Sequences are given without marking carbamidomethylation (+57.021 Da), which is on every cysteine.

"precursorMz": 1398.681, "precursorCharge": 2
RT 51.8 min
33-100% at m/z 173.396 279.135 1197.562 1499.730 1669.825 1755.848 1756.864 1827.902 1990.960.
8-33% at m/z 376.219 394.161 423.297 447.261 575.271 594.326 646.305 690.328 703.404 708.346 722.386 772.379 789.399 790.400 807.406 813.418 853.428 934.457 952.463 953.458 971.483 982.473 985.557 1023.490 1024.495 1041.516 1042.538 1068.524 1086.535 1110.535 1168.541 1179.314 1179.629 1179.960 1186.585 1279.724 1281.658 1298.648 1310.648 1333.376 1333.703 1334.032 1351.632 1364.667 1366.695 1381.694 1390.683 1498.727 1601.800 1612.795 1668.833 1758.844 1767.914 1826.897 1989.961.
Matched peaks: 376.219 y4 | 447.261 y5 +A | 594.326 y6 +F | 722.386 y8 +GA | 853.428 y9 +M | 982.473 y10 +E | 1110.535 y11 +Q | 1197.562 y12 +S | 1310.648 y13 +L | 1498.727 y15 +TS | 1668.833 y17 +GL | 1755.848 y18 +S | 1826.897 y19 +A | 1989.961 y20 +Y | 708.346 b6 | 807.406 b7 +V | 1041.516 b9 +YA | 1298.648 b12 +SGL | 690.328 b6-H2O | 789.399 b7-H2O | 952.463 b8-H2O | 953.458 b8-NH3 | 1023.490 b9-H2O | 1024.495 b9-NH3 | 1168.541 b11-NH3 | 1381.694 b13-H2O | 1669.825 b16-NH3 | 1499.730 y15 iso1 | 1756.864 y18 iso1 | 1827.902 y19 iso1 | 1990.960 y20 iso1
Sequence: TLTFNMVYASGLTSLSQEMGAFASAAK
Confidence: 99%
Monoisotopic mass: 2795.3510 Da; Explained intensity: 59%; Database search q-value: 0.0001; Protein's organism: Ferrimicrobium acidiphilum; Observed mass: 2795.347 Da; Residues whose order the peaks leave open: T1-M6, G11-L12, T13-S14, G20-A21, S24-K27

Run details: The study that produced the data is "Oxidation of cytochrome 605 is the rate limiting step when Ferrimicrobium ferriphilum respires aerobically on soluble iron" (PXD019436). The sample analysed here came from Ferrimicrobium acidiphilum DSM 19497. Digested with trypsin. Data were collected with HCD fragmentation on Orbitrap Fusion.